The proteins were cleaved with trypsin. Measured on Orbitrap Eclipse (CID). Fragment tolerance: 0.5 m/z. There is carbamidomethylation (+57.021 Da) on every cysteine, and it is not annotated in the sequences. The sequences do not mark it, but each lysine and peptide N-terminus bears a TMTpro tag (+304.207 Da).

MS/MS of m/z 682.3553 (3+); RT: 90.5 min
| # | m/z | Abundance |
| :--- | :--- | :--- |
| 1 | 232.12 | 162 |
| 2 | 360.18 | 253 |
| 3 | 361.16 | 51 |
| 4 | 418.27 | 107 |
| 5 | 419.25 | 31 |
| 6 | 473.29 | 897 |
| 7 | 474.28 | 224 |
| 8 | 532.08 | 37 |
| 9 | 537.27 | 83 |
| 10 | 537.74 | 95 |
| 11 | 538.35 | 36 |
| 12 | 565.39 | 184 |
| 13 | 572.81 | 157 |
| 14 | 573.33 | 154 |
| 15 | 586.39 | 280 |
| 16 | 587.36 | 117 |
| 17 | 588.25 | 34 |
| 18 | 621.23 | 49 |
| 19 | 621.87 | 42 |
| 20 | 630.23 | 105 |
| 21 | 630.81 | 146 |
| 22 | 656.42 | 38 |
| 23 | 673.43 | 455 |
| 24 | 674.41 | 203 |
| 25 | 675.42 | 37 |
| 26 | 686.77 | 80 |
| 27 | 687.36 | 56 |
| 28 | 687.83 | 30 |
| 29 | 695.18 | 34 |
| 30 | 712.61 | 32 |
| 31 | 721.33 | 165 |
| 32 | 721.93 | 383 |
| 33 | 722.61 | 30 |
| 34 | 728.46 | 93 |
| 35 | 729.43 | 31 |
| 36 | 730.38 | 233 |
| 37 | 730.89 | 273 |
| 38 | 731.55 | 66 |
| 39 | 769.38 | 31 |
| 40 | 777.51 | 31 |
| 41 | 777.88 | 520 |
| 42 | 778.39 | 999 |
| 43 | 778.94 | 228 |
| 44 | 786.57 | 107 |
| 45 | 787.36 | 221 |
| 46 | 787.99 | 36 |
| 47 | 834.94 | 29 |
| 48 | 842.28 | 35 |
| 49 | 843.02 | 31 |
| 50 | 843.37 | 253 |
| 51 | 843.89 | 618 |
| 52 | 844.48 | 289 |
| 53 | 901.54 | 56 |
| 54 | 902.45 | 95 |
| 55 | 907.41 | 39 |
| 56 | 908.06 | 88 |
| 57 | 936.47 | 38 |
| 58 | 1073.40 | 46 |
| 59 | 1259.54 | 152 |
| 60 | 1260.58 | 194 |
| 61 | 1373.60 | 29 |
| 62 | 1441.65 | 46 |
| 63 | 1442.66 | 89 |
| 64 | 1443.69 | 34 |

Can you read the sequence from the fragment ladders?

In neutral form, the 3+ precursor at m/z 682.3553 has a mass of 2044.044 Da.

We read the y series from the C-terminus, starting from water plus a proton (19.018):
y2 232.12: +213.10 = possibly G + R, or N + V
y3 360.18: +128.06 = Q
y4 473.29: +113.11 = L/I
y5 586.39: +113.10 = L/I
y6 673.43: +87.04 = S
y7 786.57: +113.14 = L/I
y8 901.54: +114.97 = D
Step from the final y ion to the whole peptide (MH+): 1143.51 = unidentified residues

b ions: N-terminus first, starting mass one proton (1.007):
b1 418.27: +417.26 = L/I with the terminal +304.21
b2 565.39: +147.12 = F
b3 728.46: +163.07 = Y
b 1073.40: +344.94 = unidentified residues
b 1259.54: +186.14 = possibly W, or A + D, or E + G, or S + V

b 1073.40 plus y 901.54 differs from the neutral mass plus two protons by 71.12 = A

Together the steps give LFY[gap 344.94]ADLSLLQ[gap 213.10], with each open stretch written as its mass. Mass does not tell L from I, so L stands for either.

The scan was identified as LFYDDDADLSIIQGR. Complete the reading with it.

- DDD: calculated 345.081, observed 344.94
- GR: calculated 213.123, observed 213.10
Total: 2044.044 Da calculated, 2044.044 Da from the precursor.

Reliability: very high, 99%
Fragment ions: y4+ 473.29, b12++ 843.89, b11-H2O++ 777.88, y6+ 673.43, y5+ 586.39, y3+ 360.18, b10++ 730.38, y4+ 13C 474.28, b11++ 787.36, y6+ 13C 674.41, b2+ 565.39, b10-H2O++ 721.33, y2+ 232.12, b7++ 572.81, b8+ 1259.54, y5+ 13C 587.36, y7+ 786.57, b1+ 418.27, b8++ 630.23, b3+ 728.46, b6++ or a2+ 537.27, b9++ 686.77, y8+ 901.54, y3+ 13C 361.16, b8-H2O++ 621.23, b10-H2O+ 1441.65, b6+ 1073.40, b13++ 907.41, y6-NH3+ 656.42, b1+ 13C 419.25, b3+ 13C 729.43